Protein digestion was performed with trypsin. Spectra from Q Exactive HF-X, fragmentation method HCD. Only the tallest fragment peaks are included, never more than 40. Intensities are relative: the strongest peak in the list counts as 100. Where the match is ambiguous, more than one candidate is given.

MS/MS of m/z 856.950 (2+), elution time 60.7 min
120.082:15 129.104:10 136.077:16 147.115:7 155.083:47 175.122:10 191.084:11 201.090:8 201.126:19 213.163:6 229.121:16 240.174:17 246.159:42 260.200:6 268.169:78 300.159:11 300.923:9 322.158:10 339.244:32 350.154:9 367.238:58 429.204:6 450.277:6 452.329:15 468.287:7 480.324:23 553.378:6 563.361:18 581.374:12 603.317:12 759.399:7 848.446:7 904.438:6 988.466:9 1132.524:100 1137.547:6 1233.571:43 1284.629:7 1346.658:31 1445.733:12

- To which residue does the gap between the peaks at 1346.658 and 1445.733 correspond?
  The difference is 99.075, which corresponds to valine (V), residue mass 99.068.

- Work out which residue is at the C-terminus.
  R (arginine).

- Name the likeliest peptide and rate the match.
  PGIVLTPMWDEIDAR
Confidence: firm

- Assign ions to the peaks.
  - b2, 155.083
- y1, 175.122
- int ID-CO, 201.126
- int IV, 213.163
- int ID, 229.121
- a3, 240.174
- y2, 246.159
- b3, 268.169
- int IDA, 300.159
- a4, 339.244
- b4, 367.238
- int EIDA, 429.204
- a5, 452.329
- b5, 480.324
- a6, 553.378
- b6-H2O, 563.361
- b6, 581.374
- y5, 603.317
- y9, 1132.524
- y10, 1233.571
- y11, 1346.658
- y12, 1445.733